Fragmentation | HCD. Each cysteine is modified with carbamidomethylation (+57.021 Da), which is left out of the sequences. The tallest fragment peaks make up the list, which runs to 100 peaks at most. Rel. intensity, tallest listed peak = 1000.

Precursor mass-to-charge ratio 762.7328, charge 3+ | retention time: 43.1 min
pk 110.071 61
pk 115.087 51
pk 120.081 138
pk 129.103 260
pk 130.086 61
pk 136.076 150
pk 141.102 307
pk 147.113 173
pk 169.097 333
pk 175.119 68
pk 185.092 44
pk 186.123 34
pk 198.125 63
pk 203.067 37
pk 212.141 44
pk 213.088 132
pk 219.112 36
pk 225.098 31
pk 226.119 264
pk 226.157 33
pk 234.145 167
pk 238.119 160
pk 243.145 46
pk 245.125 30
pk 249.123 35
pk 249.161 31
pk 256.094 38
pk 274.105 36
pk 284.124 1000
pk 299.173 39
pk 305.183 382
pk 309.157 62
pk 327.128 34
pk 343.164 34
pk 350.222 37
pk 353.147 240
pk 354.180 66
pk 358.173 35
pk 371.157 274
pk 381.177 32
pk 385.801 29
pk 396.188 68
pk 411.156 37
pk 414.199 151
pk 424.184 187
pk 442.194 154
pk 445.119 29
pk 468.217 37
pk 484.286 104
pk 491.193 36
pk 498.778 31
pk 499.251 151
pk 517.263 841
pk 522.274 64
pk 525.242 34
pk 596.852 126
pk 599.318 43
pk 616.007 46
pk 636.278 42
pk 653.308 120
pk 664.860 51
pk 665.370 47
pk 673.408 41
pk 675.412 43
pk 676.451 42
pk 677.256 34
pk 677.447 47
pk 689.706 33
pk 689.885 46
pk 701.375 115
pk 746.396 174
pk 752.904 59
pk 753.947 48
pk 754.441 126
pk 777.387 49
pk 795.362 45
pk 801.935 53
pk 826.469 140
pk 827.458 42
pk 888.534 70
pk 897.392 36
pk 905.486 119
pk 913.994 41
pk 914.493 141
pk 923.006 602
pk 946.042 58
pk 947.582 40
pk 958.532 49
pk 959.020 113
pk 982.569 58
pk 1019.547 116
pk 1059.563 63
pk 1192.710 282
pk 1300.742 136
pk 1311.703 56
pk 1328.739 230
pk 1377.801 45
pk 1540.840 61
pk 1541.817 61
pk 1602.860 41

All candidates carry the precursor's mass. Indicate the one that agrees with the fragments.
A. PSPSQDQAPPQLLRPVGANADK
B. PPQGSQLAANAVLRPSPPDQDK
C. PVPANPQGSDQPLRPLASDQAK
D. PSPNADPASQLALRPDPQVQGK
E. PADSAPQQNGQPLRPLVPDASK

Choice E (PADSAPQQNGQPLRPLVPDASK). Matched b and y ions stand at 3 for A, 1 for B, 1 for C, 3 for D and 16 for E.

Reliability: 99%
Peaks accounted for:
- 129.103: y1-H2O
- 130.086: y1-NH3
- 141.102: a2
- 147.113: y1
- 169.097: b2
- 185.092: int(PD-CO)
- 198.125: int(PQ-CO)
- 203.067: int(DS)
- 213.088: int(PD)
- 226.119: int(PQ)
- 234.145: y2
- 256.094: int(ADS-H2O)
- 274.105: int(ADS)
- 284.124: b3
- 305.183: y3
- 343.164: a4
- 353.147: b4-H2O
- 354.180: int(PQQ)
- 371.157: b4
- 414.199: a5
- 424.184: b5-H2O
- 442.194: b5
- 499.251: y5-H2O
- 517.263: y5
- 525.242: int(PQQNG)
- 596.852: y11++
- 676.451: int(PLRPLV)
- 795.362: b8
- 801.935: y15-NH3++
- 826.469: y8
- 913.994: y17-H2O++
- 914.493: y17-NH3++
- 923.006: y17++
- 958.532: y18++
- 982.569: y9
- 1192.710: y11
- 1377.801: y13
- 1602.860: y15-NH3